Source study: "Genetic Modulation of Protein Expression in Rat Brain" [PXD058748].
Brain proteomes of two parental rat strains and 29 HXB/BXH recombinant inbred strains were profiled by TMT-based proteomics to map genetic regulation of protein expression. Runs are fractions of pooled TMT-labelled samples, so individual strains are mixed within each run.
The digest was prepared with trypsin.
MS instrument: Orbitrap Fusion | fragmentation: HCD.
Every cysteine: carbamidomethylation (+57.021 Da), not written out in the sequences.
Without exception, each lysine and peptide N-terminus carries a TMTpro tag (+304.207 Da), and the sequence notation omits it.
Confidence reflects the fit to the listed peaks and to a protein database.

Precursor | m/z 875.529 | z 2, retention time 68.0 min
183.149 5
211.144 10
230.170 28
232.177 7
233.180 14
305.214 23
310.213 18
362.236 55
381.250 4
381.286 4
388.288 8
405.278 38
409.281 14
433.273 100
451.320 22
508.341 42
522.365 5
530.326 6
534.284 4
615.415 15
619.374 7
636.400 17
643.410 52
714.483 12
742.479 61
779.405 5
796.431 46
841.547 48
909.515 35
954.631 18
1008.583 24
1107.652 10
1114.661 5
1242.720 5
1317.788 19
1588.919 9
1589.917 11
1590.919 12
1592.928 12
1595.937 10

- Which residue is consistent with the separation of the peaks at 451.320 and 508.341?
  Peak-to-peak difference 57.021; matches glycine (G), residue mass 57.021.

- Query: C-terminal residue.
  Lysine, symbol K.

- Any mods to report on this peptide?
  No modification to report.

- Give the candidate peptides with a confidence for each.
  GAPLVVICQGK, confident, 99%

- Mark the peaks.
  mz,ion
183.15,int. PL-CO
211.14,int. PL
305.21,intact tag
310.21,int. PLV
362.24,b1
381.25,int. APLV
405.28,a2
409.28,int. PLVV
433.27,b2
451.32,y1
508.34,y2
522.37,int. PLVVI
530.33,b3
615.42,a4
619.37,y3-NH3
636.40,y3
643.41,b4
714.48,a5
742.48,b5
779.41,y4-NH3
796.43,y4
841.55,b6
909.52,y5
954.63,b7
1008.58,y6
1107.65,y7
1114.66,b8
1242.72,b9
1317.79,y9

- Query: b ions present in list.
  b1, b2, b3, b4, b5, b6, b7, b8 and b9.

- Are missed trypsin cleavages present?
  Missed sites: 0.

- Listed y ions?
  y1, y2, y3, y4, y5, y6, y7 and y9.

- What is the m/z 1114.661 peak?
  The peak at m/z 1114.661 belongs to b8, i.e. the first 8 residues (GAPLVVIC), charge 1+.